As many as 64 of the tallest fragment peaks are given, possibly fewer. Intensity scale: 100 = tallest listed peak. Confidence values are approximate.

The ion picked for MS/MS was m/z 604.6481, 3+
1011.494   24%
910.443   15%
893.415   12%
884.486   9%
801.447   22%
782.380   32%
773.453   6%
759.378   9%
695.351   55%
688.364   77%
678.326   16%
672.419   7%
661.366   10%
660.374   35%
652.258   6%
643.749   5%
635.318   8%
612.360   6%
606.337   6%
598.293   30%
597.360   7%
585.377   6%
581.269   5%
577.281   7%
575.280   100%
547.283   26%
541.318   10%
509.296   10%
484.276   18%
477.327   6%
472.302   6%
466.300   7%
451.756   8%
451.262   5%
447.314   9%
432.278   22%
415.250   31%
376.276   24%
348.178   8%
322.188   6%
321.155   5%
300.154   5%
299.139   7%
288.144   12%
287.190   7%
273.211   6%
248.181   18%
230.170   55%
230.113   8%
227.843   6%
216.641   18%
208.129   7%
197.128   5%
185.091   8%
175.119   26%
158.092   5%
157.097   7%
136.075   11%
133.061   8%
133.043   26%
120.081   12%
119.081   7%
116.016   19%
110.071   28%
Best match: [+229.1629]-GQC[+57.0215]LITQSPPYYR (very strong)
Calculated monoisotopic mass: 1810.9239 Da
Cleavages seen: 10 of 12
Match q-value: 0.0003
Species: Homo sapiens
Observed mass: 1810.922 Da
What each peak is:
  133.043 immonium C(cam)
  136.075 immonium Y
  157.097 int SP-CO
  158.092 y(1)-NH3
  175.119 y(1)
  185.091 int SP
  230.113 int TQ
  230.170 tag ion
  287.190 b(1)
  321.155 y(2)-NH3
  348.178 y(5) 2+
  415.250 b(2)
  547.283 a(3)
  575.280 b(3)
  581.269 y(4)-NH3
  598.293 y(4)
  678.326 y(5)-NH3
  688.364 b(4)
  695.351 y(5)
  773.453 a(5)
  782.380 y(6)
  801.447 b(5)
  884.486 b(6)-H2O
  893.415 y(7)-NH3
  910.443 y(7)
  1011.494 y(8)

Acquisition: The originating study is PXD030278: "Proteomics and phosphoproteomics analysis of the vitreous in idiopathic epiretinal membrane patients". The sample derives from Homo sapiens. Proteins were subjected to digestion with trypsin. Measured on Orbitrap Exploris 480 (HCD).